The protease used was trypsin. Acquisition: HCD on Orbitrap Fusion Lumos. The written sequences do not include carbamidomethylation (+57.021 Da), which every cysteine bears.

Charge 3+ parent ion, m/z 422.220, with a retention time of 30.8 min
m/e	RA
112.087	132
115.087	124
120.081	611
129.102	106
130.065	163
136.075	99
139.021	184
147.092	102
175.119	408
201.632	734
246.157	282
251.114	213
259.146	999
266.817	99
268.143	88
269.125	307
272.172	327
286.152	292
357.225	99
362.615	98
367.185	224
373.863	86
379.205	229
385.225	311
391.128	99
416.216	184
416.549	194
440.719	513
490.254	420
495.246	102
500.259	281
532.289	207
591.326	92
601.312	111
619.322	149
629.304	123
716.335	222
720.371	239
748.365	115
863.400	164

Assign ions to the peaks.
175.119  y1 +R
246.157  y2 +A
201.632  y3++ +R
259.146  y4++ +D
367.185  y6++ +SE
440.719  y7++ +F
490.254  y8++ +V
379.205  y9+++ +R
286.152  b2 +ER
385.225  b3 +V
532.289  b4 +F
619.322  b5 +S
748.365  b6 +E
863.400  b7 +D
500.259  y4-NH3
629.304  y5-NH3
716.335  y6-NH3
268.143  b2-H2O
269.125  b2-NH3
601.312  b5-H2O
357.225  a3
591.326  a5
720.371  a6
416.216  precursor-H2O+++
112.087  R-NH3 immonium
120.081  F immonium
416.549  precursor-H2O+++ iso1

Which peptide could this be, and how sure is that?
ERVFSEDRAR
Confidence: 99%